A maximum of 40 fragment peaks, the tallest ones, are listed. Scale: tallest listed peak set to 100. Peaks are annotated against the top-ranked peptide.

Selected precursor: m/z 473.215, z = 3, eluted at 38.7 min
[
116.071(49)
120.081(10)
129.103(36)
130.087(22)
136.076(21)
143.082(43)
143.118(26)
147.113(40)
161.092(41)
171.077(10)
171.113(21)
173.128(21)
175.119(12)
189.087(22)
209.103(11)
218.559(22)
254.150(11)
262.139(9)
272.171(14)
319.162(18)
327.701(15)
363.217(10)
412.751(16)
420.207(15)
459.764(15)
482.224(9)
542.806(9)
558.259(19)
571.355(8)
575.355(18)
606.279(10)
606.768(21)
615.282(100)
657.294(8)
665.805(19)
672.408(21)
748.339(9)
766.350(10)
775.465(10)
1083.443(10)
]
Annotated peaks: 120.081 = F immonium | 129.103 = y1-H2O | 130.087 = y1-NH3 | 136.076 = Y immonium | 147.113 = y1 | 161.092 = a2 | 171.077 = b2-H2O | 189.087 = b2 | 262.139 = y2 | 319.162 = y3 | 482.224 = y4 | 558.259 = y9 2+ | 606.279 = y10-H2O 2+ | 606.768 = y10-NH3 2+ | 615.282 = y10 2+ | 657.294 = y11-NH3 2+ | 665.805 = y11 2+
Assignment: STNSRFENYGDK, 0.99
Modified residues: none | Chemical formula: C59H88N18O23 | Share of listed intensity explained: 51% | Bonds covered: 7 of 11 | Protein match: Heterogeneous nuclear ribonucleoprotein U-like protein 1 (HNRNPUL1, Q9BUJ2) | Protein's organism: Homo sapiens | Residues whose order the peaks leave open: S4-N8

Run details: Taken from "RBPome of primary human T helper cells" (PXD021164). The sample under study is from Homo sapiens. Recorded for this sample: material: induced regulatory CD4+ T cells; treatment: UV crosslinking; extract: oligo-dT RNA interactome capture eluate, RNase treated. Digestion: trypsin. Instrument: Q Exactive HF (fragmentation by HCD).